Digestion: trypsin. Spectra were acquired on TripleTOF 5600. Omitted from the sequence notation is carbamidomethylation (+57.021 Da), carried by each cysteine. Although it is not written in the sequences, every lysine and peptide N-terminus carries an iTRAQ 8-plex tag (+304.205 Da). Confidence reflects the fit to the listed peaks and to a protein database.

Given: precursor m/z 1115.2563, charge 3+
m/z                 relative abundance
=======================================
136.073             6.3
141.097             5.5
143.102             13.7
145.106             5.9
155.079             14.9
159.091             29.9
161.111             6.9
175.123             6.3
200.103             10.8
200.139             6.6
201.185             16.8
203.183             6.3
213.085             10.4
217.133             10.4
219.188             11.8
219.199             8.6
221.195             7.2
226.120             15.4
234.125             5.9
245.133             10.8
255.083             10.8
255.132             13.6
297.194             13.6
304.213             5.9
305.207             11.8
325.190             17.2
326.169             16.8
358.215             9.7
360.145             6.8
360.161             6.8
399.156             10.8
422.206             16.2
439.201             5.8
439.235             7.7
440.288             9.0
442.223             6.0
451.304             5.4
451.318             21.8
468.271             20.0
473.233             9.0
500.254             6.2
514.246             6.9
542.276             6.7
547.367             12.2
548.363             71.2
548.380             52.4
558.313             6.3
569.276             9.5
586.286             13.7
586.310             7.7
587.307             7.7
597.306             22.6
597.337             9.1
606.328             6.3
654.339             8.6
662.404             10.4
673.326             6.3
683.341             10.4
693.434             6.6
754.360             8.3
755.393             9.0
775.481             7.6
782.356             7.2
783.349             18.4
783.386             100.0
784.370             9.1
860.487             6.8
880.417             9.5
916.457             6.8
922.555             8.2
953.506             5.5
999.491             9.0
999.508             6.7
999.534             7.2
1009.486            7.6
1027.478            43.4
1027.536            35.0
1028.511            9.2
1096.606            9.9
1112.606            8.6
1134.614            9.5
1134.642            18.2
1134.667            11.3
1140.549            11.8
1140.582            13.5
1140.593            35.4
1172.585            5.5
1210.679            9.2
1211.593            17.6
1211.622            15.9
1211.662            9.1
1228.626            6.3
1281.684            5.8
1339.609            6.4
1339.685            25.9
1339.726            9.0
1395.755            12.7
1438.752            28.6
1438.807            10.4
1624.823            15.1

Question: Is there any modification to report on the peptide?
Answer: Negative.

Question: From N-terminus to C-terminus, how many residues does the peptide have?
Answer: The peptide is 24 residues long.

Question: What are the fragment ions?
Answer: 451.318 y_1 +K | 548.363 y_2 +P | 662.404 y_3 +N | 922.555 y_5 +FL | 1134.642 y_7 +PD | 1395.755 y_9 +NF | 860.487 y_13++ | 953.506 y_14++ +W | 468.271 b_1 +Y | 654.339 b_3 +EG | 783.386 b_4 +E | 1140.593 b_7 +PFL | 1211.622 b_8 +A | 1339.685 b_9 +Q | 1438.752 b_10 +V | 1624.823 b_11 +W | 1009.486 b_6-H2O | 440.288 a_1 | 226.120 internal PGA | 358.215 internal PFL | 136.073 imm(Y) | 159.091 imm(W)

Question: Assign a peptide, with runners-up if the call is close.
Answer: YEGEPFLAQVWPGAVNFPDFLNPK (confidence 0.99)

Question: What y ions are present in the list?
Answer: y1, y2, y3, y5, y7, y9, y13 and y14.

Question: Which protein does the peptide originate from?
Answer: Alpha-xylosidase (Ahy_A05g022241, A0A445D029), residues 423 to 446; the same sequence is also encoded elsewhere (other genes: 1).